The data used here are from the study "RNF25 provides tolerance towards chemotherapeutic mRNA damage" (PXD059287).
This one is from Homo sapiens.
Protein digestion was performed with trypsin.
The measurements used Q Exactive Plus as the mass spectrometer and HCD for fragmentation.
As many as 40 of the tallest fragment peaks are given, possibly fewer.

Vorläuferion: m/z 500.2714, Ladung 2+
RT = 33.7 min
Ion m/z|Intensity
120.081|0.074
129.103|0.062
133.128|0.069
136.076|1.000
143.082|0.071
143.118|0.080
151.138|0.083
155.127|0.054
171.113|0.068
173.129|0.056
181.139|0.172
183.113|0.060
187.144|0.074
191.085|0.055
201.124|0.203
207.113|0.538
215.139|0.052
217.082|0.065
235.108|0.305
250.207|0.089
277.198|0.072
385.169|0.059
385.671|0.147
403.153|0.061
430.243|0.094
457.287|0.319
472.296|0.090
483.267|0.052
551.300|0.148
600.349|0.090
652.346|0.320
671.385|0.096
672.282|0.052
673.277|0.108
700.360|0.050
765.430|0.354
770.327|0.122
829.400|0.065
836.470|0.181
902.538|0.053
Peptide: YALTGDEVK[Label:2H(4)], almost certain
PTMs: a SILAC label on K9
Theoretical neutral mass: 998.5222 Da
Precursor mass error: +6.0 ppm
Share of listed intensity explained: 56%
Bond coverage: 6 of 8
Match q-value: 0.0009
Precursor neutral mass: 998.528 Da
Order not fixed by the main ion series: G5-E7
Fragment matches: [(136.08, "immonium Y"), (207.11, "a2"), (765.43, "y7"), (652.35, "y6"), (235.11, "b2"), (836.47, "y8"), (551.30, "y5"), (250.21, "y2"), (151.14, "y1"), (187.14, "internal LT-CO"), (133.13, "y1-H2O"), (215.14, "internal LT")]